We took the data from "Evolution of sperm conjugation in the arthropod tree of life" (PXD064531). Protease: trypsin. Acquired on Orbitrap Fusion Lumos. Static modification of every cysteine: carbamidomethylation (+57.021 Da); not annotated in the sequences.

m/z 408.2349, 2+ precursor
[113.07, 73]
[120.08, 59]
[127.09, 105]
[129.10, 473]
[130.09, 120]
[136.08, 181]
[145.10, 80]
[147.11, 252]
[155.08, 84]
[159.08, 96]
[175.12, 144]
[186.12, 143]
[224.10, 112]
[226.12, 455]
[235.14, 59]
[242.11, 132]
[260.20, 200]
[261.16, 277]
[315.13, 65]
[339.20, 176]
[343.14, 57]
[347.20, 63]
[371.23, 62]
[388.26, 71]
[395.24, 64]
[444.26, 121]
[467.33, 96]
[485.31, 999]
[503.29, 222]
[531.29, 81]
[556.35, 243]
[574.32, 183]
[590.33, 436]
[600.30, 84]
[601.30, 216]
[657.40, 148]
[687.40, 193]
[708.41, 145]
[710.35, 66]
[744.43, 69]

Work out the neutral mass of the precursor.
Neutral mass = 2 × (m/z − 1.00728) = 814.455 Da.

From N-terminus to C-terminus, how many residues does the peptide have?
It contains 8 residues.

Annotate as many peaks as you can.
y1 at 147.11, y2 at 260.20, y3 at 388.26, y4 at 485.31, y5 at 556.35, y6 at 657.40, y7 at 744.43, b2 at 159.08, y1-H2O at 129.10, y1-NH3 at 130.09, y3-NH3 at 371.23, b3-H2O at 242.11, internal-PQL at 339.20

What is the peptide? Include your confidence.
- ASTAPQLK (very high, 99%)

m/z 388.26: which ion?
m/z 388.26: y3, the last 3 residues (QLK), charge 1+.